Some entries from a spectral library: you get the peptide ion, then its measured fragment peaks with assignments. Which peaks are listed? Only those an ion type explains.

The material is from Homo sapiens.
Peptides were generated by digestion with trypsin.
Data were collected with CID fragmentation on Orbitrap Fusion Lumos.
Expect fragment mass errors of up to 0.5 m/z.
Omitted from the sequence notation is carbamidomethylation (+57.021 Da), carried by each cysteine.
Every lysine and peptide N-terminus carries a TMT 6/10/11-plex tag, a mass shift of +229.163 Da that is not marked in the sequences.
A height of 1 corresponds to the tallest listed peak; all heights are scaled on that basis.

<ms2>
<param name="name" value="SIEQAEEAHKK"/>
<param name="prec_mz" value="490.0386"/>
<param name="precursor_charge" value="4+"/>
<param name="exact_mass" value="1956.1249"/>
<MZ>367.44 376.33 377.21 379.86 402.30 430.27 436.03 444.47 536.11 559.34 600.64 687.40 688.39 758.43</MZ>
<i>0.37 0.47 0.11 0.18 0.13 0.23 1.00 0.31 0.90 0.27 0.94 0.35 0.17 0.15</i>
<assignment>"y2++" "y1" "y1 isotope" "b5++" "a2" "b2" "y3++" "b6++" "y5++" "b3" "y6++" "b4" "b4 isotope" "b5"</assignment>
</ms2>
Match confidence: 99%